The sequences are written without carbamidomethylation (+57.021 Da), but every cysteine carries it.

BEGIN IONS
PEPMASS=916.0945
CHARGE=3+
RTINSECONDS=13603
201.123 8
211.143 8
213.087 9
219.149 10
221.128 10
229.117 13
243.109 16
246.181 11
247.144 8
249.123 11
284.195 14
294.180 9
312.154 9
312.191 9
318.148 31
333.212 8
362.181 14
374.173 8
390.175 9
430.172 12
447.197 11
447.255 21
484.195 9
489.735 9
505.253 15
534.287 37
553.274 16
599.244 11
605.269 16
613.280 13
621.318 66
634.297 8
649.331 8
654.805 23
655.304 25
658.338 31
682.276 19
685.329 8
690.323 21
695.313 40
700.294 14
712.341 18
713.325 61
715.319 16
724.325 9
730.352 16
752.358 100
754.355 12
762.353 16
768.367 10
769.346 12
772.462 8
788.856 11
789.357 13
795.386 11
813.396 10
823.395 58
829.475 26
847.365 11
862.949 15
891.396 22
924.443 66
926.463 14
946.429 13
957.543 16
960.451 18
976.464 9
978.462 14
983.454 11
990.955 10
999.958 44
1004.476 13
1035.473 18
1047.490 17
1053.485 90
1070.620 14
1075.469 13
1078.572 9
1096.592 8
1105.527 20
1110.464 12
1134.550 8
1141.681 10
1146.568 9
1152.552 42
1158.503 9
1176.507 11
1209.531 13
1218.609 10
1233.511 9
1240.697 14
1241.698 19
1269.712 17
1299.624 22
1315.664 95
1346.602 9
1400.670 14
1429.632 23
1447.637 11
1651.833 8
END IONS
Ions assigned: internal VE-CO 201.123; internal FV-CO 219.149; internal TF-CO 221.128; internal VE 229.117; b3 243.109; y2 246.181; internal FV 247.144; internal TF 249.123; y3 333.212; a4 362.181; b4 390.175; b5-NH3 430.172; b5 447.197; y5 447.255; y6 534.287; y7 621.318; b8-H2O 712.341; b8-NH3 713.325; b8 730.352; y8 752.358; y9 823.395; y10 924.443; y19-H2O++ 999.958; y11-H2O 1035.473; y11 1053.485; y12-H2O 1134.550; y12 1152.552; b12 1233.511; y13 1299.624; b13 1346.602; y14 1400.670; b14-H2O 1429.632; b14 1447.637
Suggested sequence: AGNFGPSVW[+15.9949]DEGLTFVETAMSSGGSVK, 0.70
Neutral mass: 2745.262 Da

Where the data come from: Recorded for this sample: organism: Synechococcus; treatment: uninfected. The enzyme used for digestion was trypsin. Acquisition: HCD on Q Exactive.